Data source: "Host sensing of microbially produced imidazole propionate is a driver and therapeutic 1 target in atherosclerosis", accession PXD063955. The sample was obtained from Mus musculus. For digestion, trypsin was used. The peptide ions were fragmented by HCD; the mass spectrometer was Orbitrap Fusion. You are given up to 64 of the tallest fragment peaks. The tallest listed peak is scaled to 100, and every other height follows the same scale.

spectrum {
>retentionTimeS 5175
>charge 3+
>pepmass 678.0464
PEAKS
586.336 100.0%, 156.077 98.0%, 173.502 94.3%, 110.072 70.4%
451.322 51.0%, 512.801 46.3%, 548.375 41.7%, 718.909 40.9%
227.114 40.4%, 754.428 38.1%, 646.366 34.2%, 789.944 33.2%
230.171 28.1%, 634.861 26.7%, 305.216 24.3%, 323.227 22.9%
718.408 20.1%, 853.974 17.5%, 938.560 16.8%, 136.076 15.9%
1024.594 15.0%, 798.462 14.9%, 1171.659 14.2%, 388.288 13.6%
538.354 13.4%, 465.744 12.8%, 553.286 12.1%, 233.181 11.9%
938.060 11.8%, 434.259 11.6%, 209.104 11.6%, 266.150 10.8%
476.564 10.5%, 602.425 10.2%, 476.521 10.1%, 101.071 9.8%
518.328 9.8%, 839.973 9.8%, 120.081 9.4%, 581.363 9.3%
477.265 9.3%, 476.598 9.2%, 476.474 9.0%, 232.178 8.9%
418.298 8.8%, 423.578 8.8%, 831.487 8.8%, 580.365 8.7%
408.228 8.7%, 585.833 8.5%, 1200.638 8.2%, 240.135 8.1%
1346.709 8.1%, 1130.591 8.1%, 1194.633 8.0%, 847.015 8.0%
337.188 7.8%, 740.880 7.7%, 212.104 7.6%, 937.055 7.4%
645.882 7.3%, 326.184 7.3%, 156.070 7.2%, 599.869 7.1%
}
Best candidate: (tmtpro)-GDK(tmtpro)DFPPAAAQVAH (0.90)
Elemental formula: C79[13C]14H144N20[15N]4O26
Mass error: +6.8 ppm
Source protein: Death-associated protein 1 (Dap, Q91XC8)
Position in protein: 66-79
Specificity: one end was not made by the enzyme
Ion assignments: 156.077 y1 | 227.114 y2 | 326.184 y3 | 477.265 b2 | 1024.594 b4 | 512.801 b4^2+ | 1171.659 b5 | 586.336 b5^2+ | 634.861 b6^2+ | 718.909 b8^2+ | 754.428 b9^2+ | 789.944 b10^2+ | 853.974 b11^2+ | 209.104 y2-18 | 240.135 internal PAA | 266.150 internal PPA | 337.188 internal PPAA | 408.228 internal PPAAA | 101.071 imm Q | 110.072 imm H | 120.081 imm F | 305.216 tag ion